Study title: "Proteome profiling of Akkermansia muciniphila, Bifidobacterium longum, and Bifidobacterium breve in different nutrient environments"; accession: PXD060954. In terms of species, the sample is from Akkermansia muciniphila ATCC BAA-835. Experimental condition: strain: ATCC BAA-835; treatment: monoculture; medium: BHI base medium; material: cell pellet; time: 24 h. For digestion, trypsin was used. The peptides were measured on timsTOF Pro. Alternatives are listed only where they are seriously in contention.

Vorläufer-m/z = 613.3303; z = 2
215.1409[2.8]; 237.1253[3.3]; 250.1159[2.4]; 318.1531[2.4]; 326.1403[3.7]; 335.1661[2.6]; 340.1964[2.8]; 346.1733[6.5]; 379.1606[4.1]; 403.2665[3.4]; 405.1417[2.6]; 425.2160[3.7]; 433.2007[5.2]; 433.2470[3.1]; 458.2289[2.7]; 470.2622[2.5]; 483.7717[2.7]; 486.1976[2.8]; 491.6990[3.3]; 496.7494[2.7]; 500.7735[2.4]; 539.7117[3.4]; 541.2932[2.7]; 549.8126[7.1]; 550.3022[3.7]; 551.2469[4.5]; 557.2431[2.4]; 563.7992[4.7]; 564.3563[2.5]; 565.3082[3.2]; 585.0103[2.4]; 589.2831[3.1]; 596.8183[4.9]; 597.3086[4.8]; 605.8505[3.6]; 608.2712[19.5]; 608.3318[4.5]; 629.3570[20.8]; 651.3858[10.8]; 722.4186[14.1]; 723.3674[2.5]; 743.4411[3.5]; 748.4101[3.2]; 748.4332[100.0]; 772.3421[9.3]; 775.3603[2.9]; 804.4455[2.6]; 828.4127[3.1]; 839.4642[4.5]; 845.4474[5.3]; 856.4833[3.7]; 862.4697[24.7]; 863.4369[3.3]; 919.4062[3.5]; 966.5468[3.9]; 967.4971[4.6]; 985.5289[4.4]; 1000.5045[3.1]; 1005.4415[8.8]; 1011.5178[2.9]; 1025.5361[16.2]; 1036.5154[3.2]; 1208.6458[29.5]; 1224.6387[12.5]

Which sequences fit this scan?
VTYNPSYLLR
Assignment confidence: almost certain
Could also be: none in contention

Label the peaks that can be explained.
748.43: y6
862.47: y7
1025.54: y8
651.39: y5
346.17: b3-H2O
845.45: y7-NH3
563.80: y9^2
379.16: int TYN
564.36: y4

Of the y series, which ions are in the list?
y4, y5, y6, y7, y8 and y9.

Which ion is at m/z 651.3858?
Assignment for m/z 651.3858: y5, i.e. the last 5 residues (SYLLR), charge 1+.

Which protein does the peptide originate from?
Type-4 uracil-DNA glycosylase (Amuc_0551, B2UP19), residues 278 to 287.